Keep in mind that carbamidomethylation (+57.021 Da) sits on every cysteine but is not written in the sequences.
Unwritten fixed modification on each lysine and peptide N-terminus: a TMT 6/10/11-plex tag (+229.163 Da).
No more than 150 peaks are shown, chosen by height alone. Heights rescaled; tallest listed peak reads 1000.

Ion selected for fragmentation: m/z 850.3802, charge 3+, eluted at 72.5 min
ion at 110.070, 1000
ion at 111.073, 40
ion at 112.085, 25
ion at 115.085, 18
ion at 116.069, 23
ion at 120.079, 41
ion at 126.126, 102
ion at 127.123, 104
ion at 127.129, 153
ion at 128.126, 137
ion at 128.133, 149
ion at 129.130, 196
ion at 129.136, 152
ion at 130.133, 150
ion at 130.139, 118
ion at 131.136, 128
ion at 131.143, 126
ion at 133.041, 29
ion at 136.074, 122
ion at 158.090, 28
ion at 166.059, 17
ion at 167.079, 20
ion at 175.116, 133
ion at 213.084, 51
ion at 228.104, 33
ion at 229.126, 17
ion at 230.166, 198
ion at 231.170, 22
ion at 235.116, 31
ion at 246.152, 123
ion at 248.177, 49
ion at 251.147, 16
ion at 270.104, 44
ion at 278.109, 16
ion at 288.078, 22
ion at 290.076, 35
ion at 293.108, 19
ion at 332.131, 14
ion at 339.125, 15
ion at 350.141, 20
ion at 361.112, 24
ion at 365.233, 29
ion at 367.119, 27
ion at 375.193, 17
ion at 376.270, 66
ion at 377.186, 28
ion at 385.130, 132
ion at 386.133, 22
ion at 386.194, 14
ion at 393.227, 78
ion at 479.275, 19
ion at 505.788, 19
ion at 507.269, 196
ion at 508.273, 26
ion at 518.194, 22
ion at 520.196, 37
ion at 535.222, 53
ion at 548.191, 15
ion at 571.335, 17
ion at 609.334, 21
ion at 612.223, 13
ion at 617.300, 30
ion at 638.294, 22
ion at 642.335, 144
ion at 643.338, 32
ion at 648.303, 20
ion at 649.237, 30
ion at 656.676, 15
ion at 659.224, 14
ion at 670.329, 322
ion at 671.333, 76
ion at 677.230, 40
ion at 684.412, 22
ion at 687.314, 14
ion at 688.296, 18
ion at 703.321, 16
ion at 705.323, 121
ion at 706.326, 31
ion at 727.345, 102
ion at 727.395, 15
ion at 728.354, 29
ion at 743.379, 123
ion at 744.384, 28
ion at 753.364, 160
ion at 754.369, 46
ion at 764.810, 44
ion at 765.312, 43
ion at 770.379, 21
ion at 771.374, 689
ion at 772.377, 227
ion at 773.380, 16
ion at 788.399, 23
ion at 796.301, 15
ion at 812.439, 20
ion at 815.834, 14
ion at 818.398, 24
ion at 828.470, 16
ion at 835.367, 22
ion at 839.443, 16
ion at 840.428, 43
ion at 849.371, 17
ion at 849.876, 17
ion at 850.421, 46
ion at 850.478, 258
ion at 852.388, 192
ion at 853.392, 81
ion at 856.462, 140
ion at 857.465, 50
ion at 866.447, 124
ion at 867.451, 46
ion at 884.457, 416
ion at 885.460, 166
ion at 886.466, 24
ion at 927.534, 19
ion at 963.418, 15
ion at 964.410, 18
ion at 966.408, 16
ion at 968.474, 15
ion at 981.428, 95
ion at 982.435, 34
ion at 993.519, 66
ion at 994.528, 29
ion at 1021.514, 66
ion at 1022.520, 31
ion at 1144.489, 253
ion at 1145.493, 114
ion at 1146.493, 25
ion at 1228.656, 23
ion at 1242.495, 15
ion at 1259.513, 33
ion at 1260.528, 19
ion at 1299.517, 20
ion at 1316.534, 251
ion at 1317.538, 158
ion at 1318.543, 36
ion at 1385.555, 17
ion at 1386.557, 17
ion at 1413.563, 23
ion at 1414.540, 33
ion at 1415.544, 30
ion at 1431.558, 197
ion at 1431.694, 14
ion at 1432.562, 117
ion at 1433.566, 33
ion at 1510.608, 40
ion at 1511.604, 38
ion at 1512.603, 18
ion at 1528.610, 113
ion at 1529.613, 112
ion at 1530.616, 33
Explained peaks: 110.07 -> imm H | 111.07 -> imm H isotope | 112.09 -> imm R-NH3 | 120.08 -> imm F | 126.13 -> tag reporter | 127.12 -> tag reporter | 127.13 -> tag reporter | 128.13 -> tag reporter | 128.13 -> tag reporter | 129.13 -> tag reporter | 129.14 -> tag reporter | 130.13 -> tag reporter | 130.14 -> tag reporter | 131.14 -> tag reporter | 131.14 -> tag reporter | 133.04 -> imm C(cam) | 136.07 -> imm Y | 158.09 -> y1-NH3+ | 175.12 -> y1+ | 213.08 -> int PN(+0.98) | 229.13 -> y2-NH3+ | 230.17 -> intact tag | 231.17 -> intact tag isotope | 235.12 -> int HP | 246.15 -> y2+ | 251.15 -> int LH | 270.10 -> int PN(+0.98)G | 278.11 -> int NY | 288.08 -> int N(+0.98)GD | 290.08 -> int CE | 293.11 -> int YE | 350.14 -> int HPN(+0.98) | 361.11 -> int CEA | 365.23 -> a1+ | 375.19 -> y3+ | 385.13 -> int PN(+0.98)GD | 386.13 -> int PN(+0.98)GD isotope | 393.23 -> b1+ | 479.28 -> a2+ | 507.27 -> b2+ | 508.27 -> b2+ isotope | 518.19 -> y4-NH3+ | 535.22 -> y4+ | 548.19 -> int PN(+0.98)GDY | 617.30 -> b8++ | 642.34 -> a3+ | 643.34 -> a3+ isotope | 648.30 -> y5+ | 670.33 -> b3+ | 671.33 -> b3+ isotope | 677.23 -> int PN(+0.98)GDYE | 687.31 -> y6-H2O+ | 688.30 -> y6-NH3+ | 703.32 -> b10++ | 705.32 -> y6+ | 706.33 -> y6+ isotope | 743.38 -> a4+ | 744.38 -> a4+ isotope | 753.36 -> b4-H2O+ | 754.37 -> b4-H2O+ isotope | 764.81 -> y13++ | 765.31 -> y13++ isotope | 771.37 -> b4+ | 772.38 -> b4+ isotope | 773.38 -> b4+ 2nd isotope | 835.37 -> y7-NH3+ | 852.39 -> y7+ | 853.39 -> y7+ isotope | 856.46 -> a5+ | 857.47 -> a5+ isotope | 866.45 -> b5-H2O+ | 867.45 -> b5-H2O+ isotope | 884.46 -> b5+ | 885.46 -> b5+ isotope | 886.47 -> b5+ 2nd isotope | 963.42 -> y8-H2O+ | 964.41 -> y8-NH3+ | 981.43 -> y8+ | 982.44 -> y8+ isotope | 993.52 -> a6+ | 994.53 -> a6+ isotope | 1021.51 -> b6+ | 1022.52 -> b6+ isotope | 1144.49 -> y9+ | 1145.49 -> y9+ isotope | 1146.49 -> y9+ 2nd isotope | 1242.50 -> y10-NH3+ | 1259.51 -> y10+ | 1299.52 -> y11-NH3+ | 1316.53 -> y11+ | 1317.54 -> y11+ isotope | 1318.54 -> y11+ 2nd isotope | 1413.56 -> y12-H2O+ | 1414.54 -> y12-NH3+ | 1415.54 -> y12-NH3+ isotope | 1431.56 -> y12+ | 1432.56 -> y12+ isotope | 1433.57 -> y12+ 2nd isotope | 1510.61 -> y13-H2O+ | 1511.60 -> y13-H2O+ isotope | 1512.60 -> y13-H2O+ 2nd isotope | 1528.61 -> y13+ | 1529.61 -> y13+ isotope | 1530.62 -> y13+ 2nd isotope
Proposed peptide: YNYTLHPN(+0.98)GDYEFGLCEAR
Assignment confidence: 99%
Formula: C111[13C]4H162N27[15N]O36S
Precursor error: -13.5 ppm
Share of listed intensity explained: 88%
Cleavages seen: 18 of 18
Protein's organism: Mus musculus
Measured neutral mass: 2548.119 Da

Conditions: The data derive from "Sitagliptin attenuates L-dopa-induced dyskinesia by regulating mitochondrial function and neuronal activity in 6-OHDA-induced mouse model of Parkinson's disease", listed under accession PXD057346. Sample organism: Mus musculus. Recorded for this sample: run type: fraction series; material: striatum; mixed conditions: vehicle + L-dopa and sitagliptin + L-dopa; fraction: fraction 11. Proteolytic enzyme: trypsin. Fragmentation was carried out by HCD, with Orbitrap Exploris 240 as the instrument.